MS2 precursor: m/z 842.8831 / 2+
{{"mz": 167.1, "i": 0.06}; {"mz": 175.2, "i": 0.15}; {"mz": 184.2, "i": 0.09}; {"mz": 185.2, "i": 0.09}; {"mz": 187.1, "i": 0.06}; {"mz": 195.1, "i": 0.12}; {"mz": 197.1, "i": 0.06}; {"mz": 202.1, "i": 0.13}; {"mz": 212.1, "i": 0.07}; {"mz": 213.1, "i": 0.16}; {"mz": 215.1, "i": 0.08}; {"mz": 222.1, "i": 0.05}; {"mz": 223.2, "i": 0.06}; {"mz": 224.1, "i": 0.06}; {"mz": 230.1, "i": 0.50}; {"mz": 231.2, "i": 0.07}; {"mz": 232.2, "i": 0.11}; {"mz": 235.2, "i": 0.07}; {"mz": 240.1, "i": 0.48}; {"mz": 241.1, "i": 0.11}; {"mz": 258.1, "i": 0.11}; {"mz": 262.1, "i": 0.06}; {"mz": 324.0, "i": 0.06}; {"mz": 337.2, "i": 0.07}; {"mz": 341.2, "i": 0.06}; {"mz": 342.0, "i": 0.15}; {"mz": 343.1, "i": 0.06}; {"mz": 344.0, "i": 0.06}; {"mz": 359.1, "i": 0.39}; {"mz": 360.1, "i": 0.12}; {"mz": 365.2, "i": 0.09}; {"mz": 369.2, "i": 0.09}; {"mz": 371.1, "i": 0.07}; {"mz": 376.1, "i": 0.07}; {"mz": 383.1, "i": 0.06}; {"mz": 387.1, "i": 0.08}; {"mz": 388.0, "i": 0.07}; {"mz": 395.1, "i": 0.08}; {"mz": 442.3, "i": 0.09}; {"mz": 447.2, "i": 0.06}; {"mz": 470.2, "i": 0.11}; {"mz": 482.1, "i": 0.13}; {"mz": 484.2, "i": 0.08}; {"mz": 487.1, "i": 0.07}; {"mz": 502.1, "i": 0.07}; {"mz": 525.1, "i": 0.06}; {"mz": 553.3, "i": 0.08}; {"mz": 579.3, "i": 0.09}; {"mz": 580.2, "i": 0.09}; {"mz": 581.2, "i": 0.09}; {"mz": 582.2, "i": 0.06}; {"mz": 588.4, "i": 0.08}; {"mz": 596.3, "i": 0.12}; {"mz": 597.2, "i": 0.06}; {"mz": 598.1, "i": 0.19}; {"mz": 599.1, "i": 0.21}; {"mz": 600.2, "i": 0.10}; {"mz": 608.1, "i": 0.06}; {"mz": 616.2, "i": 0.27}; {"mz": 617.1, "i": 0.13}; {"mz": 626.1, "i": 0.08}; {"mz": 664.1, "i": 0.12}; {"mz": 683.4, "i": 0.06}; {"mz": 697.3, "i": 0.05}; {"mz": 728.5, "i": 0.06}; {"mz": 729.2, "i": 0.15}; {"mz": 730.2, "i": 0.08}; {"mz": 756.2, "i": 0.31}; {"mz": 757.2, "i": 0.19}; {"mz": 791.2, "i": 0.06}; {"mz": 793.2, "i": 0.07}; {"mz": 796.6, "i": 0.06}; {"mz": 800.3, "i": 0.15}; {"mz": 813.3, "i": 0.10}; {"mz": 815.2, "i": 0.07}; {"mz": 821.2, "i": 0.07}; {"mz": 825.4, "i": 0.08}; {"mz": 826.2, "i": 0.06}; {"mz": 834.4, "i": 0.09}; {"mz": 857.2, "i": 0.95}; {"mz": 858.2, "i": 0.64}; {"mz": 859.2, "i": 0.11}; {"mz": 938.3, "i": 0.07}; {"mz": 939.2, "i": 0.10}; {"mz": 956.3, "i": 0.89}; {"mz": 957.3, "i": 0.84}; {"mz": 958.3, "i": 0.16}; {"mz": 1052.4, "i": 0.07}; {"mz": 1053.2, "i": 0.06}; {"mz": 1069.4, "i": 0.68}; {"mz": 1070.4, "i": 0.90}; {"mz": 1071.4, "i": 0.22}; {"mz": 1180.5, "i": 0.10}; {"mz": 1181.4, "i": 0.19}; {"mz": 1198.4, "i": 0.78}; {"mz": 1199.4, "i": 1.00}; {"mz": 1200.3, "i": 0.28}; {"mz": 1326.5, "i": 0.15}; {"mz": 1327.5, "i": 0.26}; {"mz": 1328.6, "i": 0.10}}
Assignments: y2 +GR (232.2) | y3 +Y (395.1) | y4 +S (482.1) | y5 +N (596.3) | y6 +C[+57.0215] (756.2) | y7 +T (857.2) | y8 +V (956.3) | y9 +I (1069.4) | y10 +E (1198.4) | y11 +K (1326.5) | b2 +ND (230.1) | b3 +E (359.1) | b4 +K (487.1) | b5 +E (616.2) | b6 +I (729.2) | y2-NH3 (215.1) | y8-H2O (938.3) | y9-NH3 (1052.4) | y10-NH3 (1181.4) | b3-NH3 (342.0) | b4-NH3 (470.2) | b5-H2O (598.1) | b5-NH3 (599.1) | a2 (202.1) | a7 (800.3) | b3+i (360.1) | b5-NH3+i (600.2) | b5+i (617.1) | b6+i (730.2) | y6+i (757.2) | y7+i (858.2)
Assignment: NDEKEIVTC[+57.0215]NSYGR 0.99
Modifications: carbamidomethylation on C9
Elemental formula: C68H109N21O27S
Share of listed intensity explained: 48%
Observed mass: 1683.752 Da

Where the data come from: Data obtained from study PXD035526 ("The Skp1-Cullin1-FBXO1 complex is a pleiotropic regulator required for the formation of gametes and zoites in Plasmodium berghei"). Origin (species): Plasmodium berghei anka. Formaldehyde-fixed parasites lysed in RIPA, anti-HA magnetic bead immunoprecipitation, on-bead urea reduction/alkylation and trypsin digestion, C18 desalting; nanoLC-ESI-MS/MS DDA on Q Exactive Plus or Orbitrap Fusion Lumos, 90 min C18 gradient. Sample details: strain: ANKA; extract: anti-HA co-immunoprecipitation. Low-resolution MS/MS; allow 0.5 m/z on fragment masses.